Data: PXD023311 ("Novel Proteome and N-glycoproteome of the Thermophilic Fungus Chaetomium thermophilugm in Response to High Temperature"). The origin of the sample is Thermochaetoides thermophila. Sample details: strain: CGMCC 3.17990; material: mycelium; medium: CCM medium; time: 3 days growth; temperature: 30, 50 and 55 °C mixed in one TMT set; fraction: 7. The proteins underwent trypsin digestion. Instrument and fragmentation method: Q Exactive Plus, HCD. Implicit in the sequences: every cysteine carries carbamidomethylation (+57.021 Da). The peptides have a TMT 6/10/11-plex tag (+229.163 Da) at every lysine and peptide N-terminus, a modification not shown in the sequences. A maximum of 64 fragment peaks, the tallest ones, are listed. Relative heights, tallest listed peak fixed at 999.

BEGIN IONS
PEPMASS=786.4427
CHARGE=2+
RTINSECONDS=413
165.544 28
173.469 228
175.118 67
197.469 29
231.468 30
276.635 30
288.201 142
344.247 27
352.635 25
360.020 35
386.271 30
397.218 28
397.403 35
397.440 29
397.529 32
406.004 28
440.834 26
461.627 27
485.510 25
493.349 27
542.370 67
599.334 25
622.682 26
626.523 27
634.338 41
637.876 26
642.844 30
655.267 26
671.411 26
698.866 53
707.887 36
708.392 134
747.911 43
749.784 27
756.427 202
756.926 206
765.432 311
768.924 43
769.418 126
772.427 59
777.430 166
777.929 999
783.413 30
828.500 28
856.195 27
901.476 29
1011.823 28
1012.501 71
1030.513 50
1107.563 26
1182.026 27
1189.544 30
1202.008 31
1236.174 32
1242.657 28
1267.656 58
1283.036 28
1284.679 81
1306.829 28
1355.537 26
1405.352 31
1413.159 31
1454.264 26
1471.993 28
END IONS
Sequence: RREEQQVEIR [99%]
Modifications: only the fixed ones; Molecular formula: C62[13C]4H115N22[15N]O21; Monoisotopic mass: 1570.8742 Da; Intensity explained: 43%; Cleavages seen: 6 of 9; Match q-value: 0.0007; Protein: Importin subunit alpha (CTHT_0052900, G0SDT2); Organism: Chaetomium thermophilum
What each peak is: 175.12 y(1), 288.20 y(2), 386.27 b(1), 542.37 b(2), 642.84 b(8)^2, 671.41 b(3), 772.43 y(6), 777.43 precursor-H2O^2, 777.93 precursor-NH3^2, 901.48 y(7), 1012.50 y(8)-H2O, 1030.51 y(8), 1267.66 b(8)-NH3, 1284.68 b(8)